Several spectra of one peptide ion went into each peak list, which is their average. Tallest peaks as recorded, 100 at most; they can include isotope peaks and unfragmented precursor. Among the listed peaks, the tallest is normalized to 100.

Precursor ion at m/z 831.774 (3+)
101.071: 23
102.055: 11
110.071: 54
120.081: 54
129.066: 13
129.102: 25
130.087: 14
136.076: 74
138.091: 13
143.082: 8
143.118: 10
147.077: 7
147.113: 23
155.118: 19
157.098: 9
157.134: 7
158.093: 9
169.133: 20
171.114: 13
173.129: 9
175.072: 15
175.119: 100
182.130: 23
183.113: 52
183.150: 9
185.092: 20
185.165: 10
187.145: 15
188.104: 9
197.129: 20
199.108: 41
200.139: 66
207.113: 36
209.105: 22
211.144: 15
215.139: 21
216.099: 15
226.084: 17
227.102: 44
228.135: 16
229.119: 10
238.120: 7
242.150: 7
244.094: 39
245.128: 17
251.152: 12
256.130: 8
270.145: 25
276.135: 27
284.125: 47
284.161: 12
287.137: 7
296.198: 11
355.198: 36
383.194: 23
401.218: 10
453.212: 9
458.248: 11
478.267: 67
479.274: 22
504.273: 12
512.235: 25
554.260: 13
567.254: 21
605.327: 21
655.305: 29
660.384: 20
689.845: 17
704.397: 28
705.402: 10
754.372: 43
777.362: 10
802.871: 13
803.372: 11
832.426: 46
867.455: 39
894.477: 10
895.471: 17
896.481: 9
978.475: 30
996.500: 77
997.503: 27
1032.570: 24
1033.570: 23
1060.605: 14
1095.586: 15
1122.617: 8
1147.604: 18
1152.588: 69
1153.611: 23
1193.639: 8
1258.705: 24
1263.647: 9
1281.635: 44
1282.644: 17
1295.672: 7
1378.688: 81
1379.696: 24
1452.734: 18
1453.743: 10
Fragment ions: y1 at 175.119 | y3 at 453.212 | y4 at 554.260 | y5 at 655.305 | y6 at 754.372 | y7 at 867.455 | y8 at 996.500 | y10 at 1152.588 | y11 at 1281.635 | y12 at 1378.688 | y12++ at 689.845 | y1-NH3 at 158.093 | PEG internal at 284.125 | PEGV internal at 383.194 | PEGVE internal at 512.235 | imm. E at 102.055 | imm. Y at 136.076 | y8 iso1 at 997.503 | y11 iso1 at 1282.644 | y12 iso1 at 1379.696
ID: DKLETLKSSLPEGVEIVTTYDR
How sure: 0.98
Could also be: nothing close
Modified residues: none
Backbone bonds with an ion: 10 of 21
Organism: Escherichia coli

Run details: The sample was prepared from Escherichia coli. Fragmentation | HCD.